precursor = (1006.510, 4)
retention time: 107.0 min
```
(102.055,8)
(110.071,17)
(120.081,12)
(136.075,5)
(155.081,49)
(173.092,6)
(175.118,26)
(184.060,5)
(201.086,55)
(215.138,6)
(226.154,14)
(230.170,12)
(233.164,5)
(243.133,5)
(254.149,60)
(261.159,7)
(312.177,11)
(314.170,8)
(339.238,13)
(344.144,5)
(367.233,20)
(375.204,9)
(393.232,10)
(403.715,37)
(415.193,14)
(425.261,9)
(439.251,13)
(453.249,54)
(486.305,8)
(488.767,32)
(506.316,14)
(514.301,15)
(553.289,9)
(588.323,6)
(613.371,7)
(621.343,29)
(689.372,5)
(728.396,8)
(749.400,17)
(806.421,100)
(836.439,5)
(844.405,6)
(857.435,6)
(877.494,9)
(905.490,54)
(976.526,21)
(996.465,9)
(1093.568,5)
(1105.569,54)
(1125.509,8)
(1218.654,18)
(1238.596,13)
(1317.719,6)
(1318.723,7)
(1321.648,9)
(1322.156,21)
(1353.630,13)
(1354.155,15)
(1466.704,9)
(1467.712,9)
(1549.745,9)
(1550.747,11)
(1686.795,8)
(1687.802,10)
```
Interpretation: (tmt)-YIDQGVAELVPGVLFVDEVHM(ox)LDIEC(cam)FTYLHR - 0.99
PTMs: a TMT 6/10/11-plex tag on the N-terminus, oxidation on M21 and carbamidomethylation on C26
Formula: C181[13C]4H281N42[15N]O53S2
Intensity explained: 76%
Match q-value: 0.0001
Protein's organism: Mus musculus
Observed mass: 4022.011 Da
Fragment matches: 102.055 [immonium E]; 110.071 [immonium H]; 120.081 [immonium F]; 136.075 [immonium Y]; 155.081 [int PG]; 173.092 [int AE-CO]; 175.118 [y1]; 201.086 [int AE]; 215.138 [int EL-CO]; 230.170 [intact tag]; 233.164 [int LF-CO]; 243.133 [int EL]; 254.149 [int VPG]; 261.159 [int LF]; 312.177 [y2]; 314.170 [int AEL]; 344.144 [int VDE]; 367.233 [int LVPG]; 393.232 [b1]; 425.261 [y3]; 439.251 [int ELVP]; 506.316 [b2]; 514.301 [int PGVLF]; 588.323 [y4]; 613.371 [int PGVLFV]; 621.343 [b3]; 689.372 [y5]; 749.400 [b4]; 806.421 [b5]; 836.439 [y6]; 877.494 [a6]; 905.490 [b6]; 976.526 [b7]; 996.465 [y7]; 1105.569 [b8]; 1125.509 [y8]; 1218.654 [b9]; 1238.596 [y9]; 1317.719 [b10]; 1318.723 [b10 M+1]; 1353.630 [y10]; 1466.704 [y11]; 1467.712 [y11 M+1]; 1549.745 [y12-CH4SO]; 1550.747 [y12-CH4SO M+1]; 1686.795 [y13-CH4SO]; 1687.802 [y13-CH4SO M+1]

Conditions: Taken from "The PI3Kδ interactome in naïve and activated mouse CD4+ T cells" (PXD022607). The analysed material came from Mus musculus. Experimental condition: material: CD4+ T cell blasts; extract: streptavidin affinity purification; mixed: p110δ-AviTag vs control pull-down, unstimulated vs TCR-stimulated. Digestion: trypsin. Mass spectrometer Q Exactive Plus, fragmentation HCD.